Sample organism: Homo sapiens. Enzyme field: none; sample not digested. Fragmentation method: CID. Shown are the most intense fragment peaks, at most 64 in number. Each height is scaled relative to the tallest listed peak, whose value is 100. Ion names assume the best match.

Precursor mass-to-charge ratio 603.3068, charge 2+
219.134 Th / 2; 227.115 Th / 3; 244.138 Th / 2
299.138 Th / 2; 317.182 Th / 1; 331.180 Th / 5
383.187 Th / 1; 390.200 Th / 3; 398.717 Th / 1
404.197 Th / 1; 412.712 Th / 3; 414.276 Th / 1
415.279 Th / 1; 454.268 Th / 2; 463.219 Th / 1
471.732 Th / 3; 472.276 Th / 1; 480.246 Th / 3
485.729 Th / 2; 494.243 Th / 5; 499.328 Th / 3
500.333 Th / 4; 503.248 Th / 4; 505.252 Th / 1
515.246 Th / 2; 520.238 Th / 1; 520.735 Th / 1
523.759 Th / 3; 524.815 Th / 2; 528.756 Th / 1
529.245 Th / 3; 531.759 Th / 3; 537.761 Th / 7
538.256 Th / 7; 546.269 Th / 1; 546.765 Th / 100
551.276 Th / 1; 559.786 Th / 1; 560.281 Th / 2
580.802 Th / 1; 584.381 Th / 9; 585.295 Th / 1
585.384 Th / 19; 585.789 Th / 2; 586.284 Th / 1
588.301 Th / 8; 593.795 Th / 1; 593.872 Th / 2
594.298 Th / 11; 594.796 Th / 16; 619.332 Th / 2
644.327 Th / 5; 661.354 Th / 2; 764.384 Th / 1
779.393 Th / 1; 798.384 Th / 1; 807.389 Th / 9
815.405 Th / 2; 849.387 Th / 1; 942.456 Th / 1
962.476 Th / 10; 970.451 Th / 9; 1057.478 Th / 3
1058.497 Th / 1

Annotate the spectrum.
219.134  y2 +SL
815.405  y6
962.476  y7 +F
559.786  y8^2+ +R
244.138  b2 +SR
505.252  b4 +FN
661.354  b5 +R
331.180  b5^2+
412.712  b6^2+ +Y
494.243  b7^2+ +Y
537.761  b8^2+ +S
798.384  y6-17
551.276  y8-17^2+
227.115  b2-17
644.327  b5-17
807.389  b6-17
404.197  b6-17^2+
970.451  b7-17
485.729  b7-17^2+
1057.478  b8-17
528.756  b8-18^2+
529.245  b8-17^2+
594.298  precursor-18^2+
594.796  precursor-17^2+

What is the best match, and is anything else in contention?
  SRFNRYYSL [0.99]

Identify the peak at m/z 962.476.
It is y7 at m/z 962.476: the last 7 residues (FNRYYSL), charge 1+.

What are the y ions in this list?
y2, y6, y7 and y8.